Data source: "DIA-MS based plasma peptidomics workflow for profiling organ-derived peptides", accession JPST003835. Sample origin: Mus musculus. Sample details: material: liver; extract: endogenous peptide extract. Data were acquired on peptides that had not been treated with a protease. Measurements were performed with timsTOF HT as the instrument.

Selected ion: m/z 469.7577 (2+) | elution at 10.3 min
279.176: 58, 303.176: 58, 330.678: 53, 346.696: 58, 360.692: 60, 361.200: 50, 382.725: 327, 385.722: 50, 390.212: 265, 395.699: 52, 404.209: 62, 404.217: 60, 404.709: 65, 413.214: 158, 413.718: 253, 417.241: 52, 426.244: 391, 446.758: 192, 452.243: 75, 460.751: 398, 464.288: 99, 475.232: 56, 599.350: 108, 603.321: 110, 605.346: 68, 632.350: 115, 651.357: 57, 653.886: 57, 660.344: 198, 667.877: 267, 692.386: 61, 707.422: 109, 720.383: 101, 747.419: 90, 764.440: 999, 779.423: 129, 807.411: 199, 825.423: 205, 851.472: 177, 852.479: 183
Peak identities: 330.678 b7^2, 382.725 y7^2, 395.699 b8-NH3^2, 404.209 b8^2, 417.241 y8-H2O^2, 426.244 y8^2, 460.751 prec-H2O^2, 464.288 y4, 475.232 b5, 603.321 b6, 632.350 a7, 660.344 b7, 707.422 y6, 747.419 y7-NH3, 764.440 y7, 779.423 a8, 807.411 b8, 851.472 y8, 852.479 y8 M+1
Peptide call: SSGSRKGFL, confident
Molecular formula: C40H67N13O13; Mass error: +2.9 ppm; Bond coverage: 7 of 8; Taxon: Mus musculus; Observed mass: 937.501 Da